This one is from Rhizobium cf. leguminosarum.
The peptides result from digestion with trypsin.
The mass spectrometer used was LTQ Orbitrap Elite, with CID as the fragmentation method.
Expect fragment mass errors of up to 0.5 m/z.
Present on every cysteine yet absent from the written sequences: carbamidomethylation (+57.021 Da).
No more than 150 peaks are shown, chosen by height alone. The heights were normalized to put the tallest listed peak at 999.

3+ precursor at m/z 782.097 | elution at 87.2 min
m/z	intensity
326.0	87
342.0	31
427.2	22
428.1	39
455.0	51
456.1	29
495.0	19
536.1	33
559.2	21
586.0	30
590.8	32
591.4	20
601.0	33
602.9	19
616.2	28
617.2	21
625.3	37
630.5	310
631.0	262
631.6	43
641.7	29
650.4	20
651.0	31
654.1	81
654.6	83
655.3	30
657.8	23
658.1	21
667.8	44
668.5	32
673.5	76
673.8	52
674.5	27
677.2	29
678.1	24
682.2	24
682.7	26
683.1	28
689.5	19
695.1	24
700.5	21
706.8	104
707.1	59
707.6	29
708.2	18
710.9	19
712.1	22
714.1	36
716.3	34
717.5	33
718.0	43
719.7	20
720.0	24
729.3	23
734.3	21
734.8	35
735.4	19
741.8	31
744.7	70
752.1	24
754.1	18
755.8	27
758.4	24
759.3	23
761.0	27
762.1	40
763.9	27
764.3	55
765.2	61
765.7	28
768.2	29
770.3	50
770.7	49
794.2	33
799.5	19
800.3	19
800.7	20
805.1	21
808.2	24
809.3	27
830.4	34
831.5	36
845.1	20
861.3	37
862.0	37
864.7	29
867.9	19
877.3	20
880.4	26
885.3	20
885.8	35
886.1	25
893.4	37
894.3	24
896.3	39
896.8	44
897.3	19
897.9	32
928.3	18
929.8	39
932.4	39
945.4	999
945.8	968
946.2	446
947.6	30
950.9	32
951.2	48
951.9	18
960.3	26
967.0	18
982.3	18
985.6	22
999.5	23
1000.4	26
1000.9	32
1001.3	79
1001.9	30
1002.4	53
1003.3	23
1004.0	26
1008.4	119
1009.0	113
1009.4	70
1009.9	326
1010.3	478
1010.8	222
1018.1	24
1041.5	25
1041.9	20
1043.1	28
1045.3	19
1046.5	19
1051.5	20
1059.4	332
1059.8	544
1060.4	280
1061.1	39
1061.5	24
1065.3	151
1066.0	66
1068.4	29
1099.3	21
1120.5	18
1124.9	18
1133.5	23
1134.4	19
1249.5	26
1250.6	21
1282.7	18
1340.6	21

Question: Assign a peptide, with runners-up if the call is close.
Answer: ILVEPACGAALAVADVHAGLLQR [almost certain]

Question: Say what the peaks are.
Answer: 326.0 b(3), 630.5 y(19)^3+, 706.8 y(21)^3+, 945.4 y(19)^2+, 1008.4 y(9), 1010.3 y(20)^2+, 1059.8 y(21)^2+